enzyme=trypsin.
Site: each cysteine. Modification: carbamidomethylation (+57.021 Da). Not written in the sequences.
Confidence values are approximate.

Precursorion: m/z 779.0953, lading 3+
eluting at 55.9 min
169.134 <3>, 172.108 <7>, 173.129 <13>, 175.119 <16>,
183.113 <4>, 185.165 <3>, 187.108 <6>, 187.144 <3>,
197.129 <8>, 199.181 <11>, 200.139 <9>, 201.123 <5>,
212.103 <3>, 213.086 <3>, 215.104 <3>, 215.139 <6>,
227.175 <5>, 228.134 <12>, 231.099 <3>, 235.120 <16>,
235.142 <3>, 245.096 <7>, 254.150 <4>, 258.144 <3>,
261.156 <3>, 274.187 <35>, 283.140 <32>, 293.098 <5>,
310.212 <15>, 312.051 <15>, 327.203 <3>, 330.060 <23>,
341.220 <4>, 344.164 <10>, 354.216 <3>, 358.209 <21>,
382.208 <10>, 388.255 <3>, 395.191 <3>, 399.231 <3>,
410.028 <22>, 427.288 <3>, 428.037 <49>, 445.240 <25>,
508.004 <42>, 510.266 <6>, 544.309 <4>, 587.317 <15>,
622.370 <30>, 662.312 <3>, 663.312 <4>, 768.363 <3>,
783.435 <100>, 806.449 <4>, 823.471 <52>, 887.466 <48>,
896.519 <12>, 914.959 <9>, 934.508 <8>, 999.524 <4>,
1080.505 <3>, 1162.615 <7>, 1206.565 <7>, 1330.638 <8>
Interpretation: LTLVQVVDAPGQVQPM[+15.9949]VVSPNK (90%)
Calculated monoisotopic mass: 2334.2617 Da; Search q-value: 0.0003
Explained peaks:
187.144: a2
197.129: b2-H2O
215.139: b2
261.156: y2
310.212: b3-H2O
358.209: y3
427.288: b4
445.240: y4
544.309: y5
823.471: y8-CH4SO
887.466: y8